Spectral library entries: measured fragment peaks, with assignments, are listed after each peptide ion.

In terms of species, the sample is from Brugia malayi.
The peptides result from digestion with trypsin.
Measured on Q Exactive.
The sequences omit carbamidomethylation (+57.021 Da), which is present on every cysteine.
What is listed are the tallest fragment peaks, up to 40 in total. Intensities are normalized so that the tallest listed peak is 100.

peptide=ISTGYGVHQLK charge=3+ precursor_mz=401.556
102.055 <12>, 110.071 <74> [imm H], 116.071 <52>, 120.081 <9>, 127.087 <10>, 129.102 <83> [y1-H2O], 130.086 <36> [y1-NH3], 136.075 <100> [imm Y], 143.081 <22>, 147.113 <45> [y1]
155.092 <14>, 159.076 <11> [int. TG], 161.092 <20> [int. ST-CO], 171.076 <23> [int. ST-H2O], 173.128 <26> [a2], 175.119 <29>, 189.086 <13> [int. ST], 193.097 <22>, 197.128 <14>, 201.123 <17> [b2]
215.139 <19>, 226.118 <9>, 228.097 <16>, 260.196 <9> [y2], 261.155 <10>, 266.124 <26> [int. HQ], 278.113 <10> [int. GYG], 288.202 <10>, 294.154 <14> [int. GVH], 371.228 <11> [y3-NH3]
422.213 <10> [int. GVHQ], 422.736 <12> [y7^2], 438.306 <12>, 451.247 <14> [y8^2], 501.770 <19> [y9^2], 518.762 <11>, 525.313 <25> [y4], 545.286 <38> [y10^2], 681.402 <27> [y6], 901.484 <20> [y8]
Posterior probability: 99%